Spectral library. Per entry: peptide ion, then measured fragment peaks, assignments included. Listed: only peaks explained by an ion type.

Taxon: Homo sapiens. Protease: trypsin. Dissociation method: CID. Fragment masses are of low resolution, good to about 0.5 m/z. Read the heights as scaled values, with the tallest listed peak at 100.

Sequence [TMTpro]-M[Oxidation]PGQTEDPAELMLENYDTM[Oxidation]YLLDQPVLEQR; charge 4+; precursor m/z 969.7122
432.21 25 "y3"
452.21 57 "b1"
531.31 12 "b2-H2O"
545.31 24 "y4"
734.40 12 "b4"
741.43 100 "y6"
742.38 52 "y6 13C"
745.36 33 "b11^2"
835.37 17 "b5"
869.50 37 "y7"
870.42 17 "y7 13C"
984.52 48 "y8"
985.45 23 "y8 13C"
1070.49 14 "b16^2"
1079.54 45 "b7"
1080.44 22 "b7 13C"
1097.60 35 "y9"
1129.03 15 "y18^2"
1159.51 20 "b8-NH3"
1247.60 22 "b9"
Confidence in the match: near certain, 98%

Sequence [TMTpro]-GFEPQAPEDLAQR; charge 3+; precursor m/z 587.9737
303.17 5 "y2"
374.17 6 "y3"
414.73 83 "y7^2"
450.23 21 "y8^2"
467.72 82 "b6^2"
481.29 7 "a2"
509.21 5 "b2"
514.75 15 "y9^2"
563.27 39 "y10^2"
602.27 4 "y5"
638.35 71 "b3 or b9^2"
731.28 6 "y6"
828.41 100 "y7"
829.40 57 "y7 13C"
863.40 10 "b5"
864.42 7 "b5 13C"
899.47 14 "y8"
916.47 4 "b6-H2O"
934.48 38 "b6"
935.52 26 "b6 13C"
Confidence in the match: near certain, 99%

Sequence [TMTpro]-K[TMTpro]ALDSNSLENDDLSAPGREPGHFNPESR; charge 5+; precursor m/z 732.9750
262.10 20 "y2"
488.26 20 "y4"
518.97 21 "b4^2"
602.28 18 "y5"
619.28 27 "b6^2"
662.82 46 "b7^2"
719.41 44 "b8^2"
775.84 36 "y14^2"
783.93 64 "b9^2"
819.32 100 "y15^2"
875.90 36 "y16^2 or y24^3"
898.49 19 "b11^2"
955.94 73 "b12^2"
Confidence in the match: near certain, 99%

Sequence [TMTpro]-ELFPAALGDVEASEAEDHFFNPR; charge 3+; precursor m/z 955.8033
386.16 11 "y3"
409.21 9 "y6^2"
434.23 10 "b1"
533.30 18 "y4"
547.29 21 "b2"
674.82 9 "y11^2"
680.38 31 "y5"
694.46 100 "b3"
695.49 13 "b3 13C"
710.26 11 "y12^2"
817.35 32 "y6"
818.31 12 "y6 13C"
824.38 12 "y14^2"
862.54 25 "b5"
863.46 9 "b5 13C"
910.36 8 "y16^2"
932.42 25 "y7"
933.60 62 "b6"
934.60 13 "b6 13C"
1046.65 29 "b7"
1047.61 9 "b7 13C"
1061.53 28 "y8"
1062.45 12 "y8 13C"
1086.45 13 "y20^2"
1093.53 12 "b18^2"
1103.62 8 "b8"
1132.49 25 "y9"
1133.47 13 "y9 13C"
1167.06 18 "b19^2"
1218.64 26 "b9"
1219.68 8 "b9 13C"
1240.67 23 "b20^2"
1261.54 16 "y10"
1262.58 7 "y10 13C"
1298.12 31 "b21^2"
1317.68 18 "b10"
1318.63 7 "b10 13C"
1348.63 35 "y11"
1349.55 17 "y11 13C"
1419.61 24 "y12"
1420.60 11 "y12 13C"
1446.72 11 "b11"
1548.69 17 "y13"
1549.65 9 "y13 13C"
Confidence in the match: near certain, 99%